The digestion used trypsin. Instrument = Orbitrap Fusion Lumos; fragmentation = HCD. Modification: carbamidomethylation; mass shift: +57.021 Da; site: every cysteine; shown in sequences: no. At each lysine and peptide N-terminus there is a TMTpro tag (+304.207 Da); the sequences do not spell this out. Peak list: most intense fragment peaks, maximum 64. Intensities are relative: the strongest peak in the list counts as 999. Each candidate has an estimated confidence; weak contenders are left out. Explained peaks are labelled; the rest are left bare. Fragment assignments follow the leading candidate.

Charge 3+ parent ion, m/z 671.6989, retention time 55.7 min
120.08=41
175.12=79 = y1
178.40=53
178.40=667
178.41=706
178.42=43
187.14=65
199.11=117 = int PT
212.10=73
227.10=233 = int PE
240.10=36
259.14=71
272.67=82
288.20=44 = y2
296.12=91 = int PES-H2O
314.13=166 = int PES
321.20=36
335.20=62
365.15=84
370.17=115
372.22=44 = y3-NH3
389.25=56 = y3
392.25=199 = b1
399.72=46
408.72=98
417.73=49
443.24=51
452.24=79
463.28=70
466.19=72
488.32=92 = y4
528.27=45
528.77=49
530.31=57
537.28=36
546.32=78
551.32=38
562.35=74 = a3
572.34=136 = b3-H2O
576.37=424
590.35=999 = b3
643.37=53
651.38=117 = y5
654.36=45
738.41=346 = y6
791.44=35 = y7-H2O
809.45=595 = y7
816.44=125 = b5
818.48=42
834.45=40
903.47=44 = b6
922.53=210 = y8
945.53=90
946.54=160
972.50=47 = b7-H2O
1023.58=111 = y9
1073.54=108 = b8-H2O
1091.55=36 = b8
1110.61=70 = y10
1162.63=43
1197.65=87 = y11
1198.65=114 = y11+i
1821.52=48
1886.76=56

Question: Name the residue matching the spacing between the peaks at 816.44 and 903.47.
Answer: A residue mass of 87.03, that of serine (S), matches the observed gap of 87.03.

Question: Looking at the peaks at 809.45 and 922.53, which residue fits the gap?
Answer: Delta = 113.08; match: leucine or isoleucine (L/I) (residue mass 113.08).

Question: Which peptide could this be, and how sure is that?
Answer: SPTPESSTIASYVTLR
Est. probability: 99%
Other contenders: none in contention

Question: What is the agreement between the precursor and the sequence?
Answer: The m/z calculates to 671.6990, so the error is -0.1 ppm.

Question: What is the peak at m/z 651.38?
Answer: The peak at m/z 651.38 belongs to y5, i.e. the last 5 residues (YVTLR), charge 1+.